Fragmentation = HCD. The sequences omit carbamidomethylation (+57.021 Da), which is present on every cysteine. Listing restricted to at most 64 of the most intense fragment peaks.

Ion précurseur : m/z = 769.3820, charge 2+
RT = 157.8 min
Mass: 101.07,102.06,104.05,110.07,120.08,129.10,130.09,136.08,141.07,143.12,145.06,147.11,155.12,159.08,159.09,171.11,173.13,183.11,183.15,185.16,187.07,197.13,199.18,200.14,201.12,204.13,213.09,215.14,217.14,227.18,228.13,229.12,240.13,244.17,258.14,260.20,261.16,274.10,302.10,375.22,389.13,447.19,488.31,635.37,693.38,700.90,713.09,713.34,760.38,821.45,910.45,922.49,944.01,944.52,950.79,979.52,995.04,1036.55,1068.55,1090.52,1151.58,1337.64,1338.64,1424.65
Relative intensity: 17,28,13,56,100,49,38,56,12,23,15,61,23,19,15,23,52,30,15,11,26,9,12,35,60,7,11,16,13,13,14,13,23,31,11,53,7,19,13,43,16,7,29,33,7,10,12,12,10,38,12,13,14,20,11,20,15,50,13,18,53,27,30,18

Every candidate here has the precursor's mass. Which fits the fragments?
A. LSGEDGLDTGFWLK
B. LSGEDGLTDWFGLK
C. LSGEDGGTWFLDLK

Option C: LSGEDGGTWFLDLK. Matched b and y fragment ions: 9 for A, 9 for B and 13 for C.

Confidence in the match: near certain, 99%
Peak annotations:
  147.11 y1
  260.20 y2
  375.22 y3
  488.31 y4
  635.37 y5
  821.45 y6
  979.52 y8
  1036.55 y9
  1151.58 y10
  1337.64 y12
  1424.65 y13
  201.12 b2
  258.14 b3
  129.10 y1-H2O
  130.09 y1-NH3
  183.11 b2-H2O
  240.13 b3-H2O
  173.13 a2
  760.38 prec-H2O 2+
  141.07 internal-GT-H2O
  145.06 internal-SG
  159.08 internal-GT
  187.07 internal-GE
  229.12 internal-LD
  261.16 internal-FL
  274.10 internal-SGE
  302.10 internal-GED
  389.13 internal-SGED
  102.06 imm. E
  120.08 imm. F
  159.09 imm. W
  1338.64 y12 M+1